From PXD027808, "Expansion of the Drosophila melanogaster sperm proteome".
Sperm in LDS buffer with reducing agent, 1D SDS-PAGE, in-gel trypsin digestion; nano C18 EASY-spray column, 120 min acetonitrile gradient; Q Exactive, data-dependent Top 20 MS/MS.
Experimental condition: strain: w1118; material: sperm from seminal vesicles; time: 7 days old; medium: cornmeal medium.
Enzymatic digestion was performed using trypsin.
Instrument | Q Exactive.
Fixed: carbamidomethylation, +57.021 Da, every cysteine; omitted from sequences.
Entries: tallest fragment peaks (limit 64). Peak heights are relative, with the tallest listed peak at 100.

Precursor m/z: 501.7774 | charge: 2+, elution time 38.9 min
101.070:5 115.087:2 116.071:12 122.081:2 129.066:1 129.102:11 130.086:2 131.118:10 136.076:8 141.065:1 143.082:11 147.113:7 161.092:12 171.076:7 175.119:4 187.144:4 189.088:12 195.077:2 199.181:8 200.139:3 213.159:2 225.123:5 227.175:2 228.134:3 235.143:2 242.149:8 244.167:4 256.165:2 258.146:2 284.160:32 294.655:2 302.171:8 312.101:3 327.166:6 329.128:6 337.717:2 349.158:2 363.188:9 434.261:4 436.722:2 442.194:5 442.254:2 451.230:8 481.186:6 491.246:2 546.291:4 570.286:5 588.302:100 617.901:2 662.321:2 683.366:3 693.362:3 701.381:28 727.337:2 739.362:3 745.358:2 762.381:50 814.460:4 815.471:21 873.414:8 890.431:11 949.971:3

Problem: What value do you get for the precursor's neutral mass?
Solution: A neutral mass of 1001.540 Da follows from (m/z − 1.00728) × 2.

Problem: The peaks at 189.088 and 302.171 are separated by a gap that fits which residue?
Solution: Gap: 113.083 | Match: leucine or isoleucine (L/I) | Residue mass: 113.084

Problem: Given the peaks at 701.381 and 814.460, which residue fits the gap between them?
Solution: The peaks are 113.079 apart, matching leucine or isoleucine (L/I) with residue mass 113.084.

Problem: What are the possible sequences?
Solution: STILPQTDK - firm

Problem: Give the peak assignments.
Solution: 101.070 -> imm. Q, 129.102 -> y(1)-H2O, 130.086 -> y(1)-NH3, 147.113 -> y(1), 161.092 -> a(2), 171.076 -> b(2)-H2O, 189.088 -> b(2), 199.181 -> internal-IL-CO, 227.175 -> internal-IL, 284.160 -> b(3)-H2O, 294.655 -> y(5)^2, 302.171 -> b(3), 327.166 -> internal-PQT, 363.188 -> y(3), 442.194 -> internal-PQTD, 491.246 -> y(4), 570.286 -> y(5)-H2O, 588.302 -> y(5), 683.366 -> y(6)-H2O, 701.381 -> y(6), 814.460 -> y(7)